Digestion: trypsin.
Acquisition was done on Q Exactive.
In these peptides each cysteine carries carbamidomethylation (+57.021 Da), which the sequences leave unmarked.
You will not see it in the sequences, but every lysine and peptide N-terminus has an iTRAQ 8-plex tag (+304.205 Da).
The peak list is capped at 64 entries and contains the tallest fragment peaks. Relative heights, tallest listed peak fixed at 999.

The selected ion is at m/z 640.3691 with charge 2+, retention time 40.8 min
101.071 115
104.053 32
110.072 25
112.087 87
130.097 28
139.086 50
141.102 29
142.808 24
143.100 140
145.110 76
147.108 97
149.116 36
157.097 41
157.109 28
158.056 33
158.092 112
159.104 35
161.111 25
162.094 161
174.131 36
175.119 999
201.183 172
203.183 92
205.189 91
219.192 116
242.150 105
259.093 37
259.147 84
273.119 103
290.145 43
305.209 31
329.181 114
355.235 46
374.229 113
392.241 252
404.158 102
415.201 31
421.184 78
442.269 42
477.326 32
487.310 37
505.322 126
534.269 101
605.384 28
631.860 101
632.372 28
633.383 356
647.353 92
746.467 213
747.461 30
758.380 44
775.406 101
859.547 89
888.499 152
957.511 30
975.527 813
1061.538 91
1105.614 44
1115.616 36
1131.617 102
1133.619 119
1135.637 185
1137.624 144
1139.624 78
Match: SLQLIMDR
Probability: 70%
Competing matches: none
Annotated peaks: 101.07 immonium Q, 104.05 immonium M, 112.09 immonium R-NH3, 157.11 y1-H2O, 158.09 y1-NH3, 175.12 y1, 242.15 int(LQ), 273.12 y2-NH3, 290.15 y2, 305.21 intact tag, 355.24 int(LQL), 392.24 b1, 404.16 y3-NH3, 421.18 y3, 477.33 a2, 487.31 b2-H2O, 505.32 b2, 534.27 y4, 605.38 a3, 631.86 parent-NH3++, 633.38 b3, 647.35 y5, 746.47 b4, 758.38 y6-NH3, 775.41 y6, 859.55 b5, 888.50 y7, 1105.61 b7